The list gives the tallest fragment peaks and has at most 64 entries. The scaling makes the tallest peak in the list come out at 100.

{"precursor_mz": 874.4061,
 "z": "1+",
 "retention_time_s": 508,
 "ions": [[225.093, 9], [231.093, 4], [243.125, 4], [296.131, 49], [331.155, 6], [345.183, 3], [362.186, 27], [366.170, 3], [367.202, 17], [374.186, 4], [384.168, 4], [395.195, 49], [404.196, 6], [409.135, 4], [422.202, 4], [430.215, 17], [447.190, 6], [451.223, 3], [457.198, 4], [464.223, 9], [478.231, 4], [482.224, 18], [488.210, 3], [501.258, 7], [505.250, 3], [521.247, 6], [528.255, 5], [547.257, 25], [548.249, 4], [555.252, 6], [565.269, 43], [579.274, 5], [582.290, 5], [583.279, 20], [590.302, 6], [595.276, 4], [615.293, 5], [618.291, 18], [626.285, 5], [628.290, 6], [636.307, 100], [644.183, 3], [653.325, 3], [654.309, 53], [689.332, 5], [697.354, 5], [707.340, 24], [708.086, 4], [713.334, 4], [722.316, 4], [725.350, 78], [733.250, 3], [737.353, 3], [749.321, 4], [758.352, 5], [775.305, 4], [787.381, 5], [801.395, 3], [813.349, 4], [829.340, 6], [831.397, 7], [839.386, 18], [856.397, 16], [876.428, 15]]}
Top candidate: SHAVSTAAM (prob. 99%)
Mods: none | Chemical formula: C35H59N11O13S | Calculated monoisotopic mass: 873.4015 Da | Precursor error: -3.0 ppm | Intensity explained: 63% | From protein: Host cell factor 1 (HCFC1, P51610) | Protein positions: 1234-1242 | Organism: Homo sapiens
Peak annotations: 225.093: b(2), 296.131: b(3), 331.155: internal-STAA, 367.202: a(4), 395.195: b(4), 464.223: b(5)-H2O, 482.224: b(5), 565.269: b(6)-H2O, 579.274: y(6), 583.279: b(6), 636.307: b(7)-H2O, 654.309: b(7), 697.354: a(8), 707.340: b(8)-H2O, 725.350: b(8), 787.381: y(8), 856.397: precursor-H2O

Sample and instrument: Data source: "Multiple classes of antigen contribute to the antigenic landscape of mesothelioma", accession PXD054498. Species sampled: Homo sapiens. The sample: material: pleural effusion cells; clinical group: epithelioid malignant pleural mesothelioma; extract: HLA class I peptides (W6/32 immunoprecipitation). The peptides were analyzed without enzymatic digestion. Run on Bruker Daltonics timsTOF series.